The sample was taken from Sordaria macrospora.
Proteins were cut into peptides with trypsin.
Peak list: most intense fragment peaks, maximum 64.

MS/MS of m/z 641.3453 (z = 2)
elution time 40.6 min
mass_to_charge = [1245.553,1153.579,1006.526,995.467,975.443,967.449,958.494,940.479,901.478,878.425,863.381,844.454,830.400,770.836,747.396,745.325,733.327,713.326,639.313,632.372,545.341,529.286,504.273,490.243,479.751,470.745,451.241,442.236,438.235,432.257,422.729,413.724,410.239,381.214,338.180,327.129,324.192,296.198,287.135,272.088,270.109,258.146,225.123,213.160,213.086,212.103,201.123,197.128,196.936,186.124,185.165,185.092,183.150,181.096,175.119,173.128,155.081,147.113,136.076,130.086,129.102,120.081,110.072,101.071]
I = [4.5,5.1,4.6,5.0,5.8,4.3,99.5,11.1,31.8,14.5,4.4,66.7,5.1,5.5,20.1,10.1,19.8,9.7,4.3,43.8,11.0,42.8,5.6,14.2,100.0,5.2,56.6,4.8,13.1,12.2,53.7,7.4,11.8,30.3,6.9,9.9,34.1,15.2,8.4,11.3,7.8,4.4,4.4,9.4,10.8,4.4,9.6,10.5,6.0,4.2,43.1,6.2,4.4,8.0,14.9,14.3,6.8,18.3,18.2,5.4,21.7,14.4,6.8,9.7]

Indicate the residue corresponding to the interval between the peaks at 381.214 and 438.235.
Gap 57.021: glycine (G), residue mass 57.021.

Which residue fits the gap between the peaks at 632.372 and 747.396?
Delta = 115.024; match: aspartate (D) (residue mass 115.027).

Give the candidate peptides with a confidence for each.
(pyro)-QLVGGPDSLREK
P(correct): 99%

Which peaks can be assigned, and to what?
immonium Q 101.071 | y1-H2O 129.102 | y1-NH3 130.086 | y1 147.113 | int. GP 155.081 | int. SL-CO 173.128 | int. PD-CO 185.092 | int. LV-CO 185.165 | a2 197.128 | int. SL 201.123 | int. GGP 212.103 | int. PD 213.086 | int. LV 213.160 | b2 225.123 | y2-H2O 258.146 | int. GPD 270.109 | a3 296.198 | b3 324.192 | int. GGPD 327.129 | b4 381.214 | a5 410.239 | y7-H2O++ 413.724 | y7++ 422.729 | y3 432.257 | b5 438.235 | y8-H2O++ 442.236 | y8++ 451.241 | y9-H2O++ 470.745 | y9++ 479.751 | y10++ 529.286 | y4 545.341 | y5 632.372 | y6 747.396 | y7 844.454 | y8 901.478 | y9-H2O 940.479 | y9 958.494 | b10 1006.526

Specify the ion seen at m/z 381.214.
The annotation at m/z 381.214 is b4, which stands for the first 4 residues (QLVG), charge 1+.